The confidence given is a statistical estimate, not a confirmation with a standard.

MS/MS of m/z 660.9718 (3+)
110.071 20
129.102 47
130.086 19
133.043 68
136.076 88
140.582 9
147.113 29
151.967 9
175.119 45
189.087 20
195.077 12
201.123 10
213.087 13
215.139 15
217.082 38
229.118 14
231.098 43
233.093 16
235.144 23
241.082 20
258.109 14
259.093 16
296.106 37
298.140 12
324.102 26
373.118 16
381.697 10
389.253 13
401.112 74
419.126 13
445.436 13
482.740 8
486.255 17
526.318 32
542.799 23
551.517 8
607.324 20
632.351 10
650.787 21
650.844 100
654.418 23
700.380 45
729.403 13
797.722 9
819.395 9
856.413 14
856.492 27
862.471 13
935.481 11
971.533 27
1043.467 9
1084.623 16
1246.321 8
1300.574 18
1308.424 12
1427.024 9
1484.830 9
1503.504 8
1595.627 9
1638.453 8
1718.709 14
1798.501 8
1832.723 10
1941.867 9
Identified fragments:
m/z 175.119: y1
m/z 389.253: y3
m/z 526.318: y4
m/z 654.418: y5
m/z 486.255: y8++
m/z 542.799: y9++
m/z 607.324: y10++
m/z 650.844: y11++
m/z 700.380: y12++
m/z 259.093: b2
m/z 419.126: b3
m/z 241.082: b2-H2O
m/z 401.112: b3-H2O
m/z 231.098: a2
m/z 110.071: imm(H)
m/z 133.043: imm(C(cam))
m/z 136.076: imm(Y)
Likeliest peptide: EEC(+57.02)YVSELDSDKHTIR
Confidence: 99%
Lower-ranked matches: none
Mods: carbamidomethylation on C3 | Monoisotopic mass: 1979.8895 Da | Precursor mass error: +2.1 ppm | From protein: Filamin-C (FLNC, Q14315) | Location: 2452-2467 | Measured neutral mass: 1979.894 Da

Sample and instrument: Derived from Homo sapiens. Sample conditions: clinical group: histologically normal; time: adult; material: colon; extract: SDS-PAGE gel protein fractionation; method: gel fractionation, LTQ Orbitrap Elite; fraction: 06. Fragmentation: HCD.